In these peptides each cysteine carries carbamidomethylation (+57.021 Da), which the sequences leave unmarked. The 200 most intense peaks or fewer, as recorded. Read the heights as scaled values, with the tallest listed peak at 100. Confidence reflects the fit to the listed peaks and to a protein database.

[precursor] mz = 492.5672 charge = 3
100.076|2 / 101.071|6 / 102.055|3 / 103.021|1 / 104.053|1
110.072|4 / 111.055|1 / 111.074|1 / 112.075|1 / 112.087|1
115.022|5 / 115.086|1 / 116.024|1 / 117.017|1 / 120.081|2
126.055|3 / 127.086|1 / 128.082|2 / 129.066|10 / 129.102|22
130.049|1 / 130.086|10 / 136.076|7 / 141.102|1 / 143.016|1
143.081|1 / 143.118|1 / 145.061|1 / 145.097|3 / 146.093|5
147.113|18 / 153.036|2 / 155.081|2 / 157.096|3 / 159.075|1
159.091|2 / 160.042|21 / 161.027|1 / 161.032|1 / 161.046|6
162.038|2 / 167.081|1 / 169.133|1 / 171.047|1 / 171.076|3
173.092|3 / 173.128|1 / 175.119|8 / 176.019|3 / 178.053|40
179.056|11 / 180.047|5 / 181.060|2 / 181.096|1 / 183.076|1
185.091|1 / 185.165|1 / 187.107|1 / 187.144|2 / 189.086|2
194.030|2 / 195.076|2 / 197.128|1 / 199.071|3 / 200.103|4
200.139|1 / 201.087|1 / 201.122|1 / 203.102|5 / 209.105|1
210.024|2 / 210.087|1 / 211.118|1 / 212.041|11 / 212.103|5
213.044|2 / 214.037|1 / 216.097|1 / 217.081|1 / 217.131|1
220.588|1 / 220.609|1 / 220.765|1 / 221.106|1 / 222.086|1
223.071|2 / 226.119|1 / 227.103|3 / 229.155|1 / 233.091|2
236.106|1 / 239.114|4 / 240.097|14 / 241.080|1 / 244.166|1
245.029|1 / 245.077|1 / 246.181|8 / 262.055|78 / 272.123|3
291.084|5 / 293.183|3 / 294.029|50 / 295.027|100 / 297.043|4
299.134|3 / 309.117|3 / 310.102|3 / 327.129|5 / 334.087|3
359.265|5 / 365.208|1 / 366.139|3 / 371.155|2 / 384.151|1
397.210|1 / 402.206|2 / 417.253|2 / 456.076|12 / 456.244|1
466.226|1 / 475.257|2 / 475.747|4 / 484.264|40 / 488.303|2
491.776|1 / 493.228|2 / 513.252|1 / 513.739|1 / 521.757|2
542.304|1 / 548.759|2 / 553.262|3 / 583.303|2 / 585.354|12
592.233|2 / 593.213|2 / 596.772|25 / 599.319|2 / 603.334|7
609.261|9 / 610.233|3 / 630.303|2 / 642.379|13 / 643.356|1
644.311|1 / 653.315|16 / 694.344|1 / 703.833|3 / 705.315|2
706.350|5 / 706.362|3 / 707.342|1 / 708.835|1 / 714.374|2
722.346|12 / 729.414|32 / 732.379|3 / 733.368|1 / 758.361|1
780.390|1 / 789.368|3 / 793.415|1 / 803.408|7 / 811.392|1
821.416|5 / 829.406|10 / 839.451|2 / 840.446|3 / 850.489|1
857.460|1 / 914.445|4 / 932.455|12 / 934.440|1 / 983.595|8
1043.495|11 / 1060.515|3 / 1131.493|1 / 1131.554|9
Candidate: ESGAAQEAEWNKR
Probability correct: 0.90
Chemical formula: C61H94N20O23; Theoretical neutral mass: 1474.6801 Da; Backbone bonds with an ion: 9 of 12
Fragment ions:
  101.07 imm Q
  102.06 a1+
  112.09 imm R-NH3
  159.09 imm W
  175.12 y1+
  189.09 a2+
  199.07 b2-H2O+
  217.08 b2+
  327.13 b4-H2O+
  402.21 y6++
  417.25 y3+
  521.76 y8-H2O++
  603.33 y4+
  630.30 y11++
  714.37 y5-H2O+
  732.38 y5+
  803.41 y6+
  914.45 y7-H2O+
  932.46 y7+
  1043.50 y8-NH3+
  1060.52 y8+
  1131.55 y9+

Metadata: Enzymatic digestion was performed using trypsin. The peak lists were processed by MaxQuant, which moves fragments of known charge to their 1+ m/z.